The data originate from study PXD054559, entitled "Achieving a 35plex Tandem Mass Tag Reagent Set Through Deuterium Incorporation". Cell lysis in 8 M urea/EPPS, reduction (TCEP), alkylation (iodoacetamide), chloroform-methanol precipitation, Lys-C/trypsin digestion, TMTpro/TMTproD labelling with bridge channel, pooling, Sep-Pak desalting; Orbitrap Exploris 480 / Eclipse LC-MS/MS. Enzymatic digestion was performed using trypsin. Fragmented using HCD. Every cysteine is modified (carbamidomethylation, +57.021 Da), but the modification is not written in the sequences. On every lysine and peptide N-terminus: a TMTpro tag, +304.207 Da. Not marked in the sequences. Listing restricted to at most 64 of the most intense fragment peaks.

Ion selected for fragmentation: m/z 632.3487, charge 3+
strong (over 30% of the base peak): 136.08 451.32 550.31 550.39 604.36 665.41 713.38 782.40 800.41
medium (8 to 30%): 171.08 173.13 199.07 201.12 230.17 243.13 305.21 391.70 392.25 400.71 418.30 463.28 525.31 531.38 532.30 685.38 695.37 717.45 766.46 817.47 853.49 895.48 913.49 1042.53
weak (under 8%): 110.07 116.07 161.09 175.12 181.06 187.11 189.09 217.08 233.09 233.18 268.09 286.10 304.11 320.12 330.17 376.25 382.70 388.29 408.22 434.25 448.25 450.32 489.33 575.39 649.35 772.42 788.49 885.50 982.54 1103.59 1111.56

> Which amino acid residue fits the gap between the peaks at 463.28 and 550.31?
A gap of 87.03 fits serine (S), residue mass 87.03.

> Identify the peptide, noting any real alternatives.
SASYSLESTDVK
Match confidence: firm

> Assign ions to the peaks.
{"imm. Y": 136.08, "ST-CO internal": 161.09, "ST-H2O internal": 171.08, "SL-CO internal": 173.13, "ST internal": 189.09, "ES-H2O internal": 199.07, "SL internal": 201.12, "ES internal": 217.08, "LE internal": 243.13, "STD-H2O internal": 286.10, "STD internal": 304.11, "intact tag": 305.21, "SLE internal": 330.17, "b1": 392.25, "y1": 451.32, "b2": 463.28, "b3-H2O": 532.30, "b3": 550.31, "y2": 550.39, "y3": 665.41, "a4": 685.38, "b4-H2O": 695.37, "b4": 713.38, "y4": 766.46, "a5": 772.42, "b5-H2O": 782.40, "b5": 800.41, "y5": 853.49, "a6": 885.50, "b6-H2O": 895.48, "b6": 913.49, "y6": 982.54, "b7": 1042.53, "b8-H2O": 1111.56}

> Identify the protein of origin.
GRB2-associated and regulator of MAPK protein 1 (GAREM1, Q9H706), residues 698 to 709.

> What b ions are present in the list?
b1, b2, b3, b4, b5, b6 and b7.

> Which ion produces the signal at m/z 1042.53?
The peak at m/z 1042.53 comes from b7, that is, the first 7 residues (SASYSLE), charge 1+.

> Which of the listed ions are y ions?
y1, y2, y3, y4, y5 and y6.